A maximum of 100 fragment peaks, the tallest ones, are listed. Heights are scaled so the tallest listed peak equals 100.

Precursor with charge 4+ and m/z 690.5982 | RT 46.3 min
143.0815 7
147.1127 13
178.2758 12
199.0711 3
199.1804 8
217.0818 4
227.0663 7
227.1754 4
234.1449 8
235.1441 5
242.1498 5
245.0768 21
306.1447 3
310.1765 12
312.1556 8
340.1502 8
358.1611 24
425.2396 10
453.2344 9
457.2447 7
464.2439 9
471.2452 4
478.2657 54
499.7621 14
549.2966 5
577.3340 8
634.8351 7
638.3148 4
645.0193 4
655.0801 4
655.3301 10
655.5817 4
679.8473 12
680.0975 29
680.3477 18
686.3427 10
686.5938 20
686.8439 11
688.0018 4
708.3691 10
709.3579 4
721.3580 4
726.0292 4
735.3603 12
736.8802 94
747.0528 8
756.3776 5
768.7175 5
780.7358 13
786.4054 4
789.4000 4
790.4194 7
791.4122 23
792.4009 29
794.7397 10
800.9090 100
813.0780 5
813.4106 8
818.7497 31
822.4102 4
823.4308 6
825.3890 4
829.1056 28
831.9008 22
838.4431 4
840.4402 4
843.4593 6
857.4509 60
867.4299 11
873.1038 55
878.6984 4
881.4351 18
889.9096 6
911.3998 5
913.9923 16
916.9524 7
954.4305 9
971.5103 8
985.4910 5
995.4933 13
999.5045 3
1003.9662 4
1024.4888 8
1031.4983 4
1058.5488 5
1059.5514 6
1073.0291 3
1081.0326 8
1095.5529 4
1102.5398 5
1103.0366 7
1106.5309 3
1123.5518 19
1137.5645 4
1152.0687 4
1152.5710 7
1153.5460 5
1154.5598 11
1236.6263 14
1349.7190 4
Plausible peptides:
1) [Carbamyl]-VYNTLRHAVGTMYRSEGPQVFYK, probability 0.80
Neutral mass: 2758.364 Da
Assigned peaks: 143.0815 b1; 147.1127 y1; 306.1447 b2; 310.1765 y2; 457.2447 y3; 464.2439 b7^2; 499.7621 b8^2; 549.2966 b9^2; 655.0801 y22^4; 655.3301 y22^4 iso1; 655.5817 y22^4 iso2; 686.3427 prec-NH3^4; 686.5938 prec-NH3^4 iso1; 686.8439 prec-NH3^4 iso2; 709.3579 y18^3; 735.3603 b19^3; 747.0528 y19^3; 780.7358 y20^3; 790.4194 b6; 818.7497 y21^3; 831.9008 y14^2; 838.4431 y7; 873.1038 y22^3; 881.4351 y15^2; 916.9524 y16^2; 985.4910 y17^2; 1102.5398 b19^2; 1103.0366 b19^2 iso1; 1152.0687 b20^2; 1152.5710 b20^2 iso1

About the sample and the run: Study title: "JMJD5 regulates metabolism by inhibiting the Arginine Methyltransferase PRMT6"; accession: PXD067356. The study covers Homo sapiens and Mus musculus. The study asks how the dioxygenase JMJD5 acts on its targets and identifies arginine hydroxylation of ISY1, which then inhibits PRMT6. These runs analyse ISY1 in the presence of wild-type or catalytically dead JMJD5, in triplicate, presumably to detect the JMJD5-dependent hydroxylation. Recorded for this sample: genotype: JMJD5 catalytically dead mutant. Proteolysis: trypsin. These are HCD spectra acquired on Orbitrap Fusion Lumos.